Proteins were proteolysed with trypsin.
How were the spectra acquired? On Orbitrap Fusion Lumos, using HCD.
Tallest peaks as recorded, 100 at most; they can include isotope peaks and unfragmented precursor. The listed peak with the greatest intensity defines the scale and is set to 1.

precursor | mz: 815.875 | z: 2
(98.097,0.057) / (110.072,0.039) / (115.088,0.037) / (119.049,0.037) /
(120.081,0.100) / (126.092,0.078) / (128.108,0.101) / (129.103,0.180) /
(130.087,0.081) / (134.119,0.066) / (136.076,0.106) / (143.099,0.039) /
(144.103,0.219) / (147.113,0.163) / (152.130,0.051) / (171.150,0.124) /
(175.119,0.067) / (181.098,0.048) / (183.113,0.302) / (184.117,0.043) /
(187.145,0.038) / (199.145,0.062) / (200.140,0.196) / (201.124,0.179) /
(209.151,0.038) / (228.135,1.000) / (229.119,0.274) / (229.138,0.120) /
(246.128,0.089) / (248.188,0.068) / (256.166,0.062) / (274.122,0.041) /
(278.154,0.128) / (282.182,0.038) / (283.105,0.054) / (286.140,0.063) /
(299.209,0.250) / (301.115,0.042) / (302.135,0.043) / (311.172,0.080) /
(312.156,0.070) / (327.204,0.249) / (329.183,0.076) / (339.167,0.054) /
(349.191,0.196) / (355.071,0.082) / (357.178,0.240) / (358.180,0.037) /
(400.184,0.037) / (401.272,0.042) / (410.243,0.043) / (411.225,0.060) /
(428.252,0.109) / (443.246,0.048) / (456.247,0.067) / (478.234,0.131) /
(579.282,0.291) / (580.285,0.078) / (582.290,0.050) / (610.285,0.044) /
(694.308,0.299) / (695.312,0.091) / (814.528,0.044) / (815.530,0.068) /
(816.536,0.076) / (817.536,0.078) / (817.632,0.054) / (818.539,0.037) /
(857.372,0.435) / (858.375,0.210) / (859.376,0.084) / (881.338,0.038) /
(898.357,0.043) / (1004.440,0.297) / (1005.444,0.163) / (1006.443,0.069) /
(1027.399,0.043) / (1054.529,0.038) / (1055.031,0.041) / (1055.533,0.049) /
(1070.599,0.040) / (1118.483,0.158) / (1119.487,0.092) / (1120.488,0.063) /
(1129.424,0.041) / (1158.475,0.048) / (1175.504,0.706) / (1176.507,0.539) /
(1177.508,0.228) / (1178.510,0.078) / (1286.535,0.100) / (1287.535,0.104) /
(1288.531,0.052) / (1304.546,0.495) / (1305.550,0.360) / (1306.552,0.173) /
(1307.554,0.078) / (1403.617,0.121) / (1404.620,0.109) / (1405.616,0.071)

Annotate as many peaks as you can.
imm(F) 120.08, y1-H2O+ 129.10, y1-NH3+ 130.09, imm(Y) 136.08, y1+ 147.11, int VV-CO 171.15, int VV 199.15, a3+ 200.14, int VE-CO 201.12, b3+ 228.14, int VE 229.12, b3+ iso1 229.14, int GVV 256.17, y2+ 278.15, int EGN-H2O 283.11, int VEG 286.14, a4+ 299.21, int EGN 301.12, int TEA 302.14, b4+ 327.20, y3+ 349.19, int VEGN 400.18, a5+ 428.25, b5+ 456.25, y4+ 478.23, y5+ 579.28, y5+ iso1 580.29, b7-NH3+ 610.29, y6+ 694.31, y6+ iso1 695.31, y7+ 857.37, y7+ iso1 858.38, y7+ iso2 859.38, y8+ 1004.44, y8+ iso1 1005.44, y8+ iso2 1006.44, y9+ 1118.48, y9+ iso1 1119.49, y9+ iso2 1120.49, y10-NH3+ 1158.48, y10+ 1175.50, y10+ iso1 1176.51, y10+ iso2 1177.51, y10+ iso3 1178.51, y11-H2O+ 1286.54, y11-H2O+ iso1 1287.54, y11-H2O+ iso2 1288.53, y11+ 1304.55, y11+ iso1 1305.55, y11+ iso2 1306.55, y11+ iso3 1307.55, y12+ 1403.62, y12+ iso1 1404.62, y12+ iso2 1405.62

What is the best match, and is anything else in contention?
AGVVEGNFYDTEAMK
Confidence: firm
Alternatives: none in contention

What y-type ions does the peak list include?
y1, y2, y3, y4, y5, y6, y7, y8, y9, y10, y11 and y12.

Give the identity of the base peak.
m/z 228.135 is identified as b3+, representing the first 3 residues (AGV), charge 1+.

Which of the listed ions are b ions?
b3, b4 and b5.